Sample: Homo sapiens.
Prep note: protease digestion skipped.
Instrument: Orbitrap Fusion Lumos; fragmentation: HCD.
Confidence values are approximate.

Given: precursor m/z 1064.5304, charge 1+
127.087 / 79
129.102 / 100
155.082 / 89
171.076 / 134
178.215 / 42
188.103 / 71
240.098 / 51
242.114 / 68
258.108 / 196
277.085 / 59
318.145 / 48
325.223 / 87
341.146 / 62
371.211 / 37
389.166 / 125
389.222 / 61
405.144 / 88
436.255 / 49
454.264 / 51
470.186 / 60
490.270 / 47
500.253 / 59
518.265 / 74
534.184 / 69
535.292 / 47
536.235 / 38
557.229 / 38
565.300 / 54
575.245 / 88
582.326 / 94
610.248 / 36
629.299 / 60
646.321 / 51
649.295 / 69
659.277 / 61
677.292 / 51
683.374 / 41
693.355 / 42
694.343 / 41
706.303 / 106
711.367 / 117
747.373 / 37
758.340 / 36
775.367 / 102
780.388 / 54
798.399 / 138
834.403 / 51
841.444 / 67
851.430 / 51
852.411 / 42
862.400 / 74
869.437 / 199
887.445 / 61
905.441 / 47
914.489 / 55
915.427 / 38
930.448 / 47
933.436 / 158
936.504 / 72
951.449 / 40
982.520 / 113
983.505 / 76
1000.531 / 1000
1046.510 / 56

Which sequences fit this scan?
KLM[Oxidation]EQESAL
Assignment confidence: very strong, 99%

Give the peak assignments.
1000.53 (parent-CH4SO), 869.44 (b8-CH4SO), 933.44 (b8), 798.40 (b7-CH4SO), 711.37 (b6-CH4SO), 775.37 (b6), 582.33 (b5-CH4SO), 325.22 (b3-CH4SO), 518.27 (b4), 862.40 (b7), 389.22 (b3), 629.30 (b5-NH3), 500.25 (b4-H2O), 1046.51 (parent-H2O), 646.32 (b5), 834.40 (a7), 454.26 (b4-CH4SO), 905.44 (a8), 490.27 (a4), 915.43 (b8-H2O), 747.37 (a6), 758.34 (b6-NH3)